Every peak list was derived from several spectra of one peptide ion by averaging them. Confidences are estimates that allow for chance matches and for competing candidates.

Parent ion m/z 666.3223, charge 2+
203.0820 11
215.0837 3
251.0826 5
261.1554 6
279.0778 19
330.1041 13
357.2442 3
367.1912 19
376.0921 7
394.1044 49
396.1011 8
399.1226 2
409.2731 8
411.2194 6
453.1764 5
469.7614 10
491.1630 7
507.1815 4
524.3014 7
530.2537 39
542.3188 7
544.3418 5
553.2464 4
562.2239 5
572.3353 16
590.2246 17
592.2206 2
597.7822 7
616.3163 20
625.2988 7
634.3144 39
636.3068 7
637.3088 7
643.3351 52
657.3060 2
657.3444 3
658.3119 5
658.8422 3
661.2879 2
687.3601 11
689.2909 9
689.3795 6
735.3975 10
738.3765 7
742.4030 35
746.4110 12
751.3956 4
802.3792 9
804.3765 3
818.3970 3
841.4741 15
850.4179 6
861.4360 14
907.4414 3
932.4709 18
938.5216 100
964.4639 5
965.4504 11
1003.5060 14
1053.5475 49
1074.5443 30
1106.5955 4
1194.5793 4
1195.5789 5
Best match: M[Oxidation]MDPVVLYYGK
Chance of being right: 0.55
Other candidates: MM[Oxidation]DPVVLYYGK (0.40)
Same sequence; the site is what is uncertain.
Annotated peaks for the first candidate:
203.0820 11 ?
215.0837 3 b2-CH4SO
251.0826 5 a2
261.1554 6 ?
279.0778 19 b2
330.1041 13 b3-CH4SO
357.2442 3 ?
367.1912 19 y3
376.0921 7 b3-H2O
394.1044 49 b3
396.1011 8 ?
399.1226 2 ?
409.2731 8 int PVVL
411.2194 6 int DPVV
453.1764 5 ?
469.7614 10 y8 2+
491.1630 7 b4
507.1815 4 ?
524.3014 7 ?
530.2537 39 y4
542.3188 7 ?
544.3418 5 ?
553.2464 4 ?
562.2239 5 a5
572.3353 16 int PVVLY
590.2246 17 b5
592.2206 2 ?
597.7822 7 ?
616.3163 20 ?
625.2988 7 b6-CH4SO
634.3144 39 precursor-CH4SO 2+
636.3068 7 ?
637.3088 7 ?
643.3351 52 y5
657.3060 2 precursor-H2O 2+
657.3444 3 ?
658.3119 5 ?
658.8422 3 ?
661.2879 2 a6
687.3601 11 ?
689.2909 9 b6
689.3795 6 ?
735.3975 10 int PVVLYY
738.3765 7 b7-CH4SO
742.4030 35 y6
746.4110 12 ?
751.3956 4 ?
802.3792 9 b7
804.3765 3 ?
818.3970 3 ?
841.4741 15 y7
850.4179 6 ?
861.4360 14 ?
907.4414 3 ?
932.4709 18 ?
938.5216 100 y8
964.4639 5 ?
965.4504 11 ?
1003.5060 14 ?
1053.5475 49 y9
1074.5443 30 ?
1106.5955 4 ?
1194.5793 4 ?
1195.5789 5 ?

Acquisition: Material from Zea mays was analysed. Precursors were fragmented using CID.